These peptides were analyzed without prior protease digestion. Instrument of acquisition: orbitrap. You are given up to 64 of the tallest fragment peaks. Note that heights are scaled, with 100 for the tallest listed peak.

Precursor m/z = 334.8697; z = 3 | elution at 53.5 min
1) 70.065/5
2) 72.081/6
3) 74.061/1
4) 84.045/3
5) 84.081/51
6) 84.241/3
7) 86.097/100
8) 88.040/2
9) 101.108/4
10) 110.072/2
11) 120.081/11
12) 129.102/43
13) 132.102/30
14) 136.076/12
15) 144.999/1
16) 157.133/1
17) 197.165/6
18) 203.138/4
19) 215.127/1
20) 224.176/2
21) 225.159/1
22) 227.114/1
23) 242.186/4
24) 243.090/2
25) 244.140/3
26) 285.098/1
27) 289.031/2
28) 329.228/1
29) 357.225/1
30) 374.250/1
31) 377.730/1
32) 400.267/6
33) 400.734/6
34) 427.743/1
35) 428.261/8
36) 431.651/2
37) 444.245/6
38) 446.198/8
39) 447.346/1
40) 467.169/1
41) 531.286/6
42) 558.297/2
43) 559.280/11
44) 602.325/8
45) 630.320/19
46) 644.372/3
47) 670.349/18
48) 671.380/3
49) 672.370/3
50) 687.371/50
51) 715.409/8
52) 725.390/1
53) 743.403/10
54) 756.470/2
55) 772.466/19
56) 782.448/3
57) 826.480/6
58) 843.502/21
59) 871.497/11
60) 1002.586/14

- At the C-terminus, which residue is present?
  L/I (leucine or isoleucine).

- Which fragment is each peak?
  imm(K-NH3) 84.081
imm(L/I) 86.097
imm(D) 88.040
a1 101.108
y1 132.102
y2 203.138
b2-H2O 224.176
b2-NH3 225.159
b2 242.186
int(SR) 244.140
int(SRI) 357.225
b7++ 400.734
b8-NH3++ 427.743
int(SRIA) 428.261
b4 444.245
int(SDSR) 446.198
b6-NH3 670.349
b6 687.371
y7-H2O 743.403
b7-H2O 782.448
a8 843.502
b8 871.497
parent 1002.586

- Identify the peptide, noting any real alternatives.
  KLSDSRIAL
How sure: confident